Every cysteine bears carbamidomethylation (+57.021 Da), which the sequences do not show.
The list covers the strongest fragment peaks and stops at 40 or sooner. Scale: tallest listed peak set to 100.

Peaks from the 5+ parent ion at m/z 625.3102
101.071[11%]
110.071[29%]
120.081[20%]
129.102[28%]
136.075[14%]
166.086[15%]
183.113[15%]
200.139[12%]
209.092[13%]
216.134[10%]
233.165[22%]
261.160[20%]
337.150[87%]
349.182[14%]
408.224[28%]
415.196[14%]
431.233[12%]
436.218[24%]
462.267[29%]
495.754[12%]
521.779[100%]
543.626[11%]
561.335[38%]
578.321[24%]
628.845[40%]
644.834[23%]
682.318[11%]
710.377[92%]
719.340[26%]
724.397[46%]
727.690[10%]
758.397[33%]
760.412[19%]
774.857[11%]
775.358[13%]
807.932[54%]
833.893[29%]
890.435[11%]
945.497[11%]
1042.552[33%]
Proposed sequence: VM(+15.99)KHTTDLDASKITQGQFDEHYVLSSR
Estimated confidence: 0.90
Mods: oxidation on M2
Formula: C134H212N38O46S
Monoisotopic mass: 3121.5139 Da
Backbone bonds with an ion: 11 of 26
Source protein: Creatine kinase S-type, mitochondrial (CKMT2, P17540)
Residues: 138-164
Measured neutral mass: 3121.515 Da
Fragment matches: 101.07 [immonium Q], 110.07 [immonium H], 120.08 [immonium F], 136.08 [immonium Y], 183.11 [b2-CH4SO], 349.18 [y3], 415.20 [b7²⁺], 431.23 [y7²⁺], 462.27 [y4], 495.75 [y8²⁺], 561.34 [y5], 682.32 [y11-NH3²⁺], 719.34 [y12²⁺], 724.40 [y6], 727.69 [y19³⁺], 774.86 [y13-NH3²⁺], 775.36 [y13-NH3²⁺ 13C], 833.89 [y14²⁺], 890.44 [y15²⁺]

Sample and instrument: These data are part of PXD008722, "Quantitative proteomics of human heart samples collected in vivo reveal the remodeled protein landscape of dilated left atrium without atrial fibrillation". The sample was prepared from Homo sapiens. The sample: material: right atrium biopsy; clinical group: mitral valve regurgitation; fraction: 6. Protein cleavage by trypsin. Instrument: Q Exactive, HCD.